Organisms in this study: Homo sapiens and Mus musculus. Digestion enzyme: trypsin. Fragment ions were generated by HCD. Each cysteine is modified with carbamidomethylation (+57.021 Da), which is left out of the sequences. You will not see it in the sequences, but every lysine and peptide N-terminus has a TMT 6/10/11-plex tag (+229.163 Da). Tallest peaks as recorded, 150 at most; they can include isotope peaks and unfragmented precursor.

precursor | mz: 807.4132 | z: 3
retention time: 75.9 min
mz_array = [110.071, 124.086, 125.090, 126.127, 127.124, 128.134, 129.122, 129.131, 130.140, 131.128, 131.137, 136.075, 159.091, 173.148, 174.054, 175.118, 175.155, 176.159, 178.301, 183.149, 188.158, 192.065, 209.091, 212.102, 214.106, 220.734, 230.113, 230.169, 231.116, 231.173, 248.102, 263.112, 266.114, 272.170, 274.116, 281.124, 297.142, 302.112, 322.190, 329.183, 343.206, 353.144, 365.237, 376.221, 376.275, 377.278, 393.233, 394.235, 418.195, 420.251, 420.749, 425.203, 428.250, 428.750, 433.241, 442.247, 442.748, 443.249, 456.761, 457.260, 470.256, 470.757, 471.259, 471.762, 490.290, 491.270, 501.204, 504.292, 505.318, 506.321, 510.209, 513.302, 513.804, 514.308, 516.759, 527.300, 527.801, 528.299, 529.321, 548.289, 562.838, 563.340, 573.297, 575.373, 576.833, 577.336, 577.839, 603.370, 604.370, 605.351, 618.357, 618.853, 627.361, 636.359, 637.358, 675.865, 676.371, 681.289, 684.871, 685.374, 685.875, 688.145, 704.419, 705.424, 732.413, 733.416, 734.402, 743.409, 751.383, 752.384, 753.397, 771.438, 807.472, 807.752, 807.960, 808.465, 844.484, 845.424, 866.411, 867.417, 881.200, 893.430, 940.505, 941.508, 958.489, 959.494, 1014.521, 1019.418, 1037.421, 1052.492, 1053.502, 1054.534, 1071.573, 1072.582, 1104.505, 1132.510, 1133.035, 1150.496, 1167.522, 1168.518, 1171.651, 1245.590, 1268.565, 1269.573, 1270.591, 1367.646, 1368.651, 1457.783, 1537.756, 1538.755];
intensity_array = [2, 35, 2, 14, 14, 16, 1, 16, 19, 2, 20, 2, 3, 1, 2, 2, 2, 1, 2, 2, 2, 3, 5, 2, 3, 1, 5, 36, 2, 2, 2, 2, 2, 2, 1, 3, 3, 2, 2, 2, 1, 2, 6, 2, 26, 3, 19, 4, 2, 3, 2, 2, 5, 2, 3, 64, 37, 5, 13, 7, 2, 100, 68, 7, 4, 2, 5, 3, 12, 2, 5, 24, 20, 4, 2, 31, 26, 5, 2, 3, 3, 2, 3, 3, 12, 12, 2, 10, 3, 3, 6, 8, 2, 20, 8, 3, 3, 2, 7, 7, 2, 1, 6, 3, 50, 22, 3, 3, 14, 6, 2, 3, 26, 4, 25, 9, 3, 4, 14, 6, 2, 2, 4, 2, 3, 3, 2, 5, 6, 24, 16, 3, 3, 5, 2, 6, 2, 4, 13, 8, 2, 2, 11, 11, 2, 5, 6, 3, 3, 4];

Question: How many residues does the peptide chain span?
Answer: It has 16 residues.

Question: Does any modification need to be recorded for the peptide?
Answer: Yep: deamidation on N10.

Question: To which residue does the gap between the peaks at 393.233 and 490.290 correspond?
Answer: Gap of 97.057 observed, consistent with residue mass 97.053 for proline (P).

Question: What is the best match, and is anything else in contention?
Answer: YPIEHGIITN(deam)WDDMEK (99%)

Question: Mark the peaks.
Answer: 110.071 imm(H) | 126.127 reporter ion | 127.124 reporter ion | 128.134 reporter ion | 129.131 reporter ion | 130.140 reporter ion | 131.137 reporter ion | 136.075 imm(Y) | 159.091 imm(W) | 230.169 tag ion | 231.173 tag ion isotope | 365.237 a1 | 376.275 y1 | 377.278 y1 isotope | 393.233 b1 | 394.235 b1 isotope | 443.249 IITN(deam) internal | 490.290 b2 | 505.318 y2 | 506.321 y2 isotope | 575.373 a3 | 576.833 b8²⁺ | 577.336 b8²⁺ isotope | 577.839 b8²⁺ 2nd isotope | 603.370 b3 | 604.370 b3 isotope | 627.361 b9²⁺ | 636.359 y3 | 637.358 y3 isotope | 675.865 b10-H2O²⁺ | 676.371 b10-H2O²⁺ isotope | 684.871 b10²⁺ | 685.374 b10²⁺ isotope | 685.875 b10²⁺ 2nd isotope | 704.419 a4 | 705.424 a4 isotope | 732.413 b4 | 733.416 b4 isotope | 751.383 y4 | 752.384 y4 isotope | 866.411 y5 | 867.417 y5 isotope | 1052.492 y6 | 1053.502 y6 isotope | 1150.496 y7-NH3 | 1167.522 y7 | 1168.518 y7 isotope | 1268.565 y8 | 1269.573 y8 isotope

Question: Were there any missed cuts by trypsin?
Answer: There are none.

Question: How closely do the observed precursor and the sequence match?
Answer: Calculation gives m/z 807.4118, hence an error of +1.7 ppm.

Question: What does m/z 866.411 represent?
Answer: At m/z 866.411: y5, corresponding to the last 5 residues (DDMEK), charge 1+.

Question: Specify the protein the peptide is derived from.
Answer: Actin, alpha skeletal muscle (ACTA1, P68133, Homo sapiens), residues 71 to 86 (other genes whose proteins hold it: 9).